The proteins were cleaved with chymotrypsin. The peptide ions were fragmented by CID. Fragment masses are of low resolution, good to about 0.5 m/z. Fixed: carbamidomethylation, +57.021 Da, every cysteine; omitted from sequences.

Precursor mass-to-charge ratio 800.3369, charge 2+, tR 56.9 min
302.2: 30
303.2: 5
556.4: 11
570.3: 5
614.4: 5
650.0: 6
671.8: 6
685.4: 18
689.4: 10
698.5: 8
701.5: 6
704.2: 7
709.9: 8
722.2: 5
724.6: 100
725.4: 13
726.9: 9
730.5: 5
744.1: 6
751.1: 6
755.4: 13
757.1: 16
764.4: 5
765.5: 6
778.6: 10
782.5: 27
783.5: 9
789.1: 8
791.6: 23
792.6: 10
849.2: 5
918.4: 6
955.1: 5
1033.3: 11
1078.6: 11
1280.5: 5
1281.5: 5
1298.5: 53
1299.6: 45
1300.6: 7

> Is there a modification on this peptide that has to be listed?
Modifications to report: none.

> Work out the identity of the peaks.
y2 = 302.2, y6 = 782.5, y12 2+ = 751.1, b6 = 689.4, b11 = 1298.5, b12 2+ = 698.5, y6-H2O = 764.4, y6-NH3 = 765.5, b11-H2O = 1280.5, b11-NH3 = 1281.5, a8 = 918.4, precursor-H2O 2+ = 791.6, y6 iso1 = 783.5, b11 iso1 = 1299.6

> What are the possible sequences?
1) VGGWECEQHSQPW: 0.99

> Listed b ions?
b6, b11 and b12.

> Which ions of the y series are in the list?
y2, y6 and y12.

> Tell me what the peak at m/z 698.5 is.
m/z 698.5 represents b12 2+, namely the first 12 residues (VGGWECEQHSQP), charge 2+.

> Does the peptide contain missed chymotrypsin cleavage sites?
Missed cleavage count: 1; located after W4.